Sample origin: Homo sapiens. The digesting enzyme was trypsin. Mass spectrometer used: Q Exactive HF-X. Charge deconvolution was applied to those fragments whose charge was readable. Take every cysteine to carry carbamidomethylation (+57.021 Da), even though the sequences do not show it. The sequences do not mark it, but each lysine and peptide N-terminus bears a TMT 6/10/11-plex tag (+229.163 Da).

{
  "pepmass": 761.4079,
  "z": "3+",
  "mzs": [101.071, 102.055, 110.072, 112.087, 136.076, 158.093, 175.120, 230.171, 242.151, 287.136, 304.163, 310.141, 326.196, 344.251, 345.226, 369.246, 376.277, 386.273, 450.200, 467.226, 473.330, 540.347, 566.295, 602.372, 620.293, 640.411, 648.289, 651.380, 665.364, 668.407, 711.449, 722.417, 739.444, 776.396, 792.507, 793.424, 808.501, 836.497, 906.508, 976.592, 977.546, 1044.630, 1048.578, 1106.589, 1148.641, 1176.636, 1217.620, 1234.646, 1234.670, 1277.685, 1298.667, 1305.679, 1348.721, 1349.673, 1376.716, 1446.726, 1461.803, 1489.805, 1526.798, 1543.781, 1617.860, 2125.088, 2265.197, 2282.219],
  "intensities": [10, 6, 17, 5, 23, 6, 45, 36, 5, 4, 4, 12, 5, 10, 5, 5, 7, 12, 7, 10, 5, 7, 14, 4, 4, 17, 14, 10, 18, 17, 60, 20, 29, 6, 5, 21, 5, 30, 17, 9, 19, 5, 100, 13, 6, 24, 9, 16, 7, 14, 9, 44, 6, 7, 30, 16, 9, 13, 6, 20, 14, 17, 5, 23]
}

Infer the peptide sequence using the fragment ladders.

A precursor at m/z 761.4079 with charge 3+ means a neutral mass of 2281.202 Da.

y series from the C-terminal end, starting value H2O + H+ (19.018):
y1 175.120: +156.102 = R
y2 304.163: +129.043 = E
y3 467.226: +163.063 = Y
y4 566.295: +99.069 = V
y5 665.364: +99.069 = V
y6 793.424: +128.060 = Q
y7 906.508: +113.084 = L/I
y8 977.546: +71.038 = A
y9 1106.589: +129.043 = E
y10 1234.646: +128.057 = Q
y11 1349.673: +115.027 = D
y12 1446.726: +97.053 = P
y13 1543.781: +97.055 = P
From the end of the y ladder to the whole peptide (MH+): 738.43 = a gap of unknown composition

b ladder as read from the N-terminus, with a proton (1.007) as the base:
b1 386.273: +385.266 = R with the terminal +229.16
b3 540.347: +154.074 = perhaps G + P (order unknown)
b4 668.407: +128.060 = Q
b5 739.444: +71.037 = A
b6 836.497: +97.053 = P
b8 1048.578: +212.081 = perhaps D + P (order unknown)
b9 1176.636: +128.058 = Q
b10 1305.679: +129.043 = E
b11 1376.716: +71.037 = A
b12 1489.805: +113.089 = L/I
b13 1617.860: +128.055 = Q

Sequence with mass gaps: R[gap 154.074]QAPPDQEALQVVYER. I and L are not distinguished.

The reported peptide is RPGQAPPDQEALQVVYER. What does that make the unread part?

Gap 154.074 -> PG (154.074)
Whole peptide: calculated 2281.202 Da, measured 2281.202.

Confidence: high
Ion assignments: 101.07 -> Imm-Q; 102.06 -> Imm-E; 112.09 -> Imm-R-NH3; 136.08 -> Imm-Y; 158.09 -> y1-NH3; 175.12 -> y1; 230.17 -> tag ion; 242.15 -> LQ internal; 287.14 -> y2-NH3; 304.16 -> y2; 310.14 -> PPD internal; 326.20 -> b4-NH3^2; 386.27 -> b1; 450.20 -> y3-NH3; 467.23 -> y3; 540.35 -> b3; 566.30 -> y4; 640.41 -> a4; 651.38 -> b4-NH3; 665.36 -> y5; 668.41 -> b4; 711.45 -> a5; 722.42 -> b5-NH3; 739.44 -> b5; 776.40 -> y6-NH3; 793.42 -> y6; 808.50 -> a6; 836.50 -> b6; 906.51 -> y7; 977.55 -> y8; 1048.58 -> b8; 1106.59 -> y9; 1148.64 -> a9; 1176.64 -> b9; 1217.62 -> y10-NH3; 1234.65 -> y10; 1277.69 -> a10; 1305.68 -> b10; 1348.72 -> a11; 1349.67 -> y11; 1376.72 -> b11; 1446.73 -> y12; 1461.80 -> a12; 1489.81 -> b12; 1543.78 -> y13; 1617.86 -> b13; 2282.22 -> precursor